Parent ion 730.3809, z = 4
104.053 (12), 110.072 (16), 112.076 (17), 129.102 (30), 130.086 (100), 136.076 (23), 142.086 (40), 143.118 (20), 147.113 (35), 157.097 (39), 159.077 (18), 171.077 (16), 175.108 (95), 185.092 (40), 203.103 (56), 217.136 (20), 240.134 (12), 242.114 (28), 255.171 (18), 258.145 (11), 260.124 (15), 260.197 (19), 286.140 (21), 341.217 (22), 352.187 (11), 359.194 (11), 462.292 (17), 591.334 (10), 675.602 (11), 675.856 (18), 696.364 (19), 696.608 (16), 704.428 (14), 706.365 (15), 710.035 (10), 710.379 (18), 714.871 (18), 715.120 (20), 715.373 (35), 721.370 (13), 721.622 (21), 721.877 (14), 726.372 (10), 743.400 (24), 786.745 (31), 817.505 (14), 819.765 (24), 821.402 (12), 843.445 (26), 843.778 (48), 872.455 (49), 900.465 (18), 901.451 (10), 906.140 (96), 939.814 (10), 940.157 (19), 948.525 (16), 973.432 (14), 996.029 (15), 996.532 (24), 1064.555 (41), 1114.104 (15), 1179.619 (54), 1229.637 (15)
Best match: TTTSAVMVHC[Carbamidomethyl]LRQKTEEELLETTLK (confidence 99%)
PTMs: carbamidomethylation on C10 | Molecular formula: C123H212N34O43S2 | Theoretical neutral mass: 2917.4889 Da | Mass error: +1.9 ppm | Intensity explained: 63% | Bond coverage: 14 of 24 | Observed mass: 2917.494 Da | Residues the ladder does not order: C10-E18
Peak annotations: 147.113 y1 +K; 260.197 y2 +L; 462.292 y4 +TT; 591.334 y5 +E; 817.505 y7 +LL; 996.029 y16²⁺; 1064.555 y17²⁺ +H; 710.035 y17³⁺; 1114.104 y18²⁺ +V; 1179.619 y19²⁺ +M; 786.745 y19³⁺; 819.765 y20³⁺ +V; 843.445 y21³⁺ +A; 872.455 y22³⁺ +S; 906.140 y23³⁺ +T; 939.814 y24³⁺ +T; 203.103 b2 +TT; 129.102 y1-H2O; 130.086 y1-NH3; 185.092 b2-H2O; 286.140 b3-H2O; 175.108 a2; 159.077 internal SA; 240.134 internal SAV-H2O; 242.114 internal TSA-H2O; 258.145 internal SAV; 260.124 internal TSA; 359.194 internal KTE; 104.053 immonium M; 110.072 immonium H; 843.778 y21³⁺ isotope; 996.532 y16²⁺ isotope

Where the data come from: Derived from Homo sapiens. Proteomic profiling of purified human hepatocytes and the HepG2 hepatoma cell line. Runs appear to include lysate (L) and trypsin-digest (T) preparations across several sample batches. The sample: method: Q Exactive, LC-MS/MS. The sample was digested using trypsin. MS2 fragmentation method: HCD.